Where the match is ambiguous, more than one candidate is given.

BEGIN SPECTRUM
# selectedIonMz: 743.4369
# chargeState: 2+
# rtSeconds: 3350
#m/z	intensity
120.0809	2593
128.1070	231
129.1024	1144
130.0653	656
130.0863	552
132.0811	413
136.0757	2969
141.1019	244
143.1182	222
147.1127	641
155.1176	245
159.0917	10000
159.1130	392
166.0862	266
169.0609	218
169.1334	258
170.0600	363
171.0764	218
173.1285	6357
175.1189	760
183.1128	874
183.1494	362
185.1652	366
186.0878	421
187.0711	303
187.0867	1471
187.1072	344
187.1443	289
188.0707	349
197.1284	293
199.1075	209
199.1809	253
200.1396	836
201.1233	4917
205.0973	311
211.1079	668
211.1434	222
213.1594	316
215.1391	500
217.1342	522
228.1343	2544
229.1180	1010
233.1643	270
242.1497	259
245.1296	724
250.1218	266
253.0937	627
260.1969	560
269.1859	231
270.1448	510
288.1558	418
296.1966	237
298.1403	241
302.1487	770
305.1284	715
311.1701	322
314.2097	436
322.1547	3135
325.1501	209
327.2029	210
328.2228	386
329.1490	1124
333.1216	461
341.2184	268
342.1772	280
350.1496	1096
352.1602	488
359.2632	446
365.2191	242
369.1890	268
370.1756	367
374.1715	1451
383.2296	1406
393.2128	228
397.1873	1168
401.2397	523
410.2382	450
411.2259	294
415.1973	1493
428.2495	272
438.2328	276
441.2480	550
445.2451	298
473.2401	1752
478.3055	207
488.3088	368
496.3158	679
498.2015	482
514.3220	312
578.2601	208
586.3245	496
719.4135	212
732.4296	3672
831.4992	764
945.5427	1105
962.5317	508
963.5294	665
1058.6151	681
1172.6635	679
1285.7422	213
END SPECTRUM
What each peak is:
mz,ion
173.1285,a2
201.1233,b2
732.4296,y6
120.0809,imm F
473.2401,internal VPFE
374.1715,internal PFE
129.1024,y1-18
945.5427,y8
183.1128,b2-18
831.4992,y7
1058.6151,y9
1172.6635,y10
147.1127,y1
260.1969,y2
130.0863,y1-17
441.2480,internal NLNV
586.3245,internal PFEVI
410.2382,b4-18
359.2632,y3
314.2097,b3
488.3088,y4
311.1701,internal NVP
411.2259,b4-17
342.1772,internal NLN
428.2495,b4
341.2184,internal INL
296.1966,b3-18
1285.7422,y11
327.2029,internal VIN
Candidate peptides:
  TVINLNVPFEVIK (99%)
Modified residues: none
Chemical formula: C70H116N16O19
Bond coverage: 10 of 12
Termini: one end was not made by the enzyme

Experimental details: Sample source (organism): Mus musculus. Kidney mitochondrial membranes (20 µg) digested with trypsin in 0.5% deoxycholate for 48 h; deoxycholate removed by ethyl acetate extraction; nano C18 reverse-phase LC, 84 min gradient; Q Exactive Plus, HCD top-10 DDA, label-free. Recorded for this sample: material: kidney mitochondrial membranes; genotype: wild type; health: healthy; time: age 4-5 weeks. The peptides come from proteins digested with trypsin. Fragment ions were generated by HCD.